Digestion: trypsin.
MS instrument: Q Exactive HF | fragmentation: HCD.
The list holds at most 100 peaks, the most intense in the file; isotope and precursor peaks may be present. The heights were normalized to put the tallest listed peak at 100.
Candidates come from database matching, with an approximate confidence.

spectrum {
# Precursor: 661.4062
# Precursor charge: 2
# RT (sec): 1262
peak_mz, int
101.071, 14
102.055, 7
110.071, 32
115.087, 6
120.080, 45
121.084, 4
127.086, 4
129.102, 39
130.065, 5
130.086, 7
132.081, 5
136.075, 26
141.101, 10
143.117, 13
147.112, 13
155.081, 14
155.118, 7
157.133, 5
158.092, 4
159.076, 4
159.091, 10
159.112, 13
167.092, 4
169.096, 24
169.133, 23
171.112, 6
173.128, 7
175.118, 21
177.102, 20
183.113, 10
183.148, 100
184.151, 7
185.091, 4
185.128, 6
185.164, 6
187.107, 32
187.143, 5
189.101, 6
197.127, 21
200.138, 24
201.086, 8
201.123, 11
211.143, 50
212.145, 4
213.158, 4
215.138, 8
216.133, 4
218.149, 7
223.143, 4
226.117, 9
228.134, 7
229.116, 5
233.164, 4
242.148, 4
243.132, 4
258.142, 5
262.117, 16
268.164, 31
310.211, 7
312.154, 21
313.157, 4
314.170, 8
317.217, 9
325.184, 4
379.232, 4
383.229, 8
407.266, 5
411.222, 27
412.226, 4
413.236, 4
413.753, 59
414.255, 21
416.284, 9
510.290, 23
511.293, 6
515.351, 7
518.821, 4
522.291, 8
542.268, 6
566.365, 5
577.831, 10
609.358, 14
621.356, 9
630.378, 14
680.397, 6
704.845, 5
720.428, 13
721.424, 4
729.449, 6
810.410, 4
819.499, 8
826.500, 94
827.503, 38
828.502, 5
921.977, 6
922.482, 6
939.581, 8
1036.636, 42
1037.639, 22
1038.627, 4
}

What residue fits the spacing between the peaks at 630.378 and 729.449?
A residue mass of 99.068, that of valine (V), matches the observed gap of 99.071.

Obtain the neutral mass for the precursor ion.
Evaluating 2 × (m/z − 1.00728) gives 1320.798 Da.

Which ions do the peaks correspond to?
[(147.112, "y1"), (218.149, "y2"), (317.217, "y3"), (416.284, "y4"), (515.351, "y5"), (630.378, "y6"), (729.449, "y7"), (826.500, "y8"), (413.753, "y8^2"), (939.581, "y9"), (1036.636, "y10"), (518.821, "y10^2"), (187.107, "b2"), (383.229, "b4"), (129.102, "y1-H2O"), (130.086, "y1-NH3"), (200.138, "y2-H2O"), (201.123, "y2-NH3"), (169.096, "b2-H2O"), (268.164, "b3-H2O"), (159.112, "a2"), (310.211, "internal VPL"), (312.154, "internal PVD"), (314.170, "internal VDV"), (407.266, "internal VPLP"), (411.222, "internal PVDV"), (413.236, "internal VDVV"), (510.290, "internal PVDVV"), (522.291, "internal PLPVD"), (609.358, "internal PVDVVV"), (621.356, "internal PLPVDV"), (313.157, "internal PVD 13C"), (412.226, "internal PVDV 13C"), (414.255, "y8^2 13C"), (511.293, "internal PVDVV 13C"), (827.503, "y8 13C"), (828.502, "y8 13C2"), (1037.639, "y10 13C")]

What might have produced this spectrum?
1. VSVPLPVDVVVAK, probability 0.99

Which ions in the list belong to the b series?
b2 and b4.

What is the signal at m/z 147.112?
The peak at m/z 147.112 is assigned to y1, which represents the last residue (K), charge 1+.